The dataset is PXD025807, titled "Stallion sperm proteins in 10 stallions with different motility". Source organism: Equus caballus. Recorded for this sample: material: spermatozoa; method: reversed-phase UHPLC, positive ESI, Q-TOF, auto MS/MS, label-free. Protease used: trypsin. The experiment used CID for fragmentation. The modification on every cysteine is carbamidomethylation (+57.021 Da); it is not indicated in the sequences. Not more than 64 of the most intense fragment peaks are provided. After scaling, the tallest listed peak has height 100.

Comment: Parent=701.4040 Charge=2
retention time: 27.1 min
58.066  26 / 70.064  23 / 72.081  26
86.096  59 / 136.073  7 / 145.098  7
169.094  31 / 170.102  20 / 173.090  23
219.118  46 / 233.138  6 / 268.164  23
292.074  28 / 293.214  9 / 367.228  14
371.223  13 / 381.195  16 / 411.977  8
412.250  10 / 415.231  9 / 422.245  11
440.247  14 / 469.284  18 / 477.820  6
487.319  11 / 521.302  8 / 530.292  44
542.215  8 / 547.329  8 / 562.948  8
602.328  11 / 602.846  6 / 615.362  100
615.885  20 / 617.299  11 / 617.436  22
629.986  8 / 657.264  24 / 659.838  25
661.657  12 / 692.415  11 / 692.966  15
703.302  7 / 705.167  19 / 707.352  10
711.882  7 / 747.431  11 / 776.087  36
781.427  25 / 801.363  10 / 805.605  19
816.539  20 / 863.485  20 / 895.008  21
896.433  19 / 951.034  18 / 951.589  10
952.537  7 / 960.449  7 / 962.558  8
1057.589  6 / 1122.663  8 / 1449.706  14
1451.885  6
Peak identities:
y7 863.485
y8 +V 962.558
y11++ +PAV 615.362
b2 +TA 173.090
b5 +PAV 440.247
b10 1057.589
b6-H2O 521.302
a2 145.098
a5 412.250
internal PAV 268.164
internal PAVV 367.228
internal PAVVY 530.292
immonium P 70.064
immonium V 72.081
immonium L/I 86.096
immonium Y 136.073
Ranked matches:
1. TAPAVVYIEILGR (high)
PTMs: none | Chemical formula: C65H108N16O18 | Monoisotopic mass: 1400.8028 Da | Precursor mass error: -6.6 ppm | Backbone bonds with an ion: 4 of 12 | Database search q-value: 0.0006 | From protein: Serine protease HTRA2, mitochondrial (HTRA2, A0A9L0SD65) | Residues: 163-175 | Taxon: Equus caballus | Residues whose order the peaks leave open: T1-A2, P3-V5, Y7-I10, L11-R13